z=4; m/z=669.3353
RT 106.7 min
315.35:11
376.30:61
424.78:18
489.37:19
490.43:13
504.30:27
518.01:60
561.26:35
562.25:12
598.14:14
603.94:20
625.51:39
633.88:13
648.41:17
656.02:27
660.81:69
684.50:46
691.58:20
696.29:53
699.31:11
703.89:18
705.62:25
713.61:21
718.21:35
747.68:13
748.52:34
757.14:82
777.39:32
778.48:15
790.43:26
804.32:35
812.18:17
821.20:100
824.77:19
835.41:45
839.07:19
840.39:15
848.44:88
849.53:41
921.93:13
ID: (tmt)-AVDYVAWQSDQDAYANSGQK(tmt) [0.99]
Modifications: a TMT 6/10/11-plex tag on the N-terminus and a TMT 6/10/11-plex tag on K20
Calculated mass: 2673.3077 Da
Mass error: +1.7 ppm
Matched intensity: 47%
Observed mass: 2673.312 Da
Order taken from the database: A1-V5, Q11-D12, Y14-N16
Peak annotations:
376.30,y1
504.30,y2
561.26,y3
562.25,y3 M+1
648.41,y4
656.02,y10^2
713.61,y11^2
757.14,y12^2
777.39,b5
778.48,b5 M+1
804.32,b12^2
821.20,y13^2
840.39,b13^2
848.44,b6
849.53,b6 M+1

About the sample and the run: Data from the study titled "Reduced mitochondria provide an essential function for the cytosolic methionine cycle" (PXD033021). Sampled organism(s): Paratrimastix pyriformis. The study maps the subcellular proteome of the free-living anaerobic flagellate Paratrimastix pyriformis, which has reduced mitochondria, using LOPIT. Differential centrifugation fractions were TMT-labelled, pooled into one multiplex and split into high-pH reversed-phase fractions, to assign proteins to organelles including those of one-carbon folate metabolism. Proteolysis: trypsin. Instrument used: Orbitrap Fusion. Fragmentation used: CID. MS2 resolution: low (0.5 m/z tolerance).